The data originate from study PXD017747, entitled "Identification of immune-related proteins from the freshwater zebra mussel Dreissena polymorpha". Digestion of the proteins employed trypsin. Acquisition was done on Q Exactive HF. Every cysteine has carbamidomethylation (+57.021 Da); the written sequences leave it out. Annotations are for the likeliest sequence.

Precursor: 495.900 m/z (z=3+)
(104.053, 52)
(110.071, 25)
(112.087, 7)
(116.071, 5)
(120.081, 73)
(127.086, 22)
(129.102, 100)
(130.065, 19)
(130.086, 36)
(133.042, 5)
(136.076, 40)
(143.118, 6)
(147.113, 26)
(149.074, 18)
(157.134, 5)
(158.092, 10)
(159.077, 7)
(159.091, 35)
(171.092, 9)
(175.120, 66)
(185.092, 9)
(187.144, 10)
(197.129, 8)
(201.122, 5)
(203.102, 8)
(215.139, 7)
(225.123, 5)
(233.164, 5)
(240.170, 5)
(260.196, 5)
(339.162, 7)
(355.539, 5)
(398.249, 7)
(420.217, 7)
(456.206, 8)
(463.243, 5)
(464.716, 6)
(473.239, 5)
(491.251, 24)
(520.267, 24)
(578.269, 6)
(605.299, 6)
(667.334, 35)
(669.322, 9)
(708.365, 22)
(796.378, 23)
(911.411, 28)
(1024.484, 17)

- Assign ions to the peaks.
  104.053: imm. M, 112.087: imm. R-NH3, 120.081: imm. F, 133.042: imm. C(cam), 158.092: y1-NH3, 175.120: y1, 456.206: y7++, 463.243: y3, 520.267: y4, 667.334: y5, 669.322: y11-NH3++, 796.378: y6, 911.411: y7, 1024.484: y8

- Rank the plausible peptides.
    MQTTLDEFGCKR (99%)

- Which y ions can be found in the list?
  y1, y3, y4, y5, y6, y7 and y8.

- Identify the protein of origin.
  Vacuolar protein sorting-associated protein 11 homolog (DPMN_115148, A0A9D4KLC5), residues 209 to 220.